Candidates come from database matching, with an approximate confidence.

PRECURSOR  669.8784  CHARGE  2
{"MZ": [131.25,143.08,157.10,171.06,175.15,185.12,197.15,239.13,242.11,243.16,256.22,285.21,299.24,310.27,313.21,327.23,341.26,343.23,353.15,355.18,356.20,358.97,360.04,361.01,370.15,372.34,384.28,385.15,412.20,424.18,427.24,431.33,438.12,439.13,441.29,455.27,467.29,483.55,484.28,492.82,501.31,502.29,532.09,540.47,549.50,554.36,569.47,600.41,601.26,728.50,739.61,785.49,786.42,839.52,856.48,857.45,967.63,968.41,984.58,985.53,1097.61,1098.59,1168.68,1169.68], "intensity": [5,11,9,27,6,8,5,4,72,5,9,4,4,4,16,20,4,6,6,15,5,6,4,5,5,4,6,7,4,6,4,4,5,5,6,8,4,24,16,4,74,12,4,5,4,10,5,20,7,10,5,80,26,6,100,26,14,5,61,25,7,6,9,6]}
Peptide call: VAALQAGQVPTQR - near certain, 99%
Modified residues: none
Precursor error: +0.5 ppm
Explained intensity: 76%
Backbone bonds with an ion: 9 of 12
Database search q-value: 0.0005
Protein: Endoglucanase F (celCCF, P37698)
Organism: Ruminiclostridium cellulolyticum
Precursor neutral mass: 1337.742 Da
Order not fixed by the main ion series: V1-A2, P10-Q12
Marked peaks:
856.48,y(8)
785.49,y(7)
501.31,y(4)
242.11,b(3)
984.58,y(9)
171.06,b(2)
857.45,y(8) iso1
786.42,y(7) iso1
985.53,y(9) iso1
327.23,a(4)
600.41,y(5)
484.28,y(4)-NH3
355.18,b(4)
502.29,y(4) iso1
143.08,a(2)
554.36,b(6)
728.50,y(6)
1168.68,y(11)
157.10,y(1)-H2O
455.27,a(5)
1097.61,y(10)
601.26,y(5) iso1
1169.68,y(11) iso1
839.52,y(8)-NH3
1098.59,y(10) iso1
175.15,y(1)
356.20,b(4) iso1
285.21,y(2)-H2O
492.82,y(9)(2+)
549.50,y(10)(2+)

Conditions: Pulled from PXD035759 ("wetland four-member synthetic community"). A four-species synthetic wetland community (cellulolytic fermenter, sulfate reducer, hydrogenotrophic and acetoclastic methanogens) was grown on cellulose for 7 days, with or without daily sulfate addition, to study cross-feeding and the response to sulfate intrusion. Sample details: organism: Ruminiclostridium cellulolyticum + Desulfovibrio vulgaris + Methanospirillum hungatei + Methanosaeta concilii; strain: H10 + Hildenborough + JF-1 + GP6; material: cells (quad-culture cell pellet); medium: modified VM medium with 10 g/L cellulose. Digestion: trypsin. The instrument was LTQ Orbitrap Elite, and the fragmentation method was HCD. The fragment scans are low resolution (about ±0.5 m/z).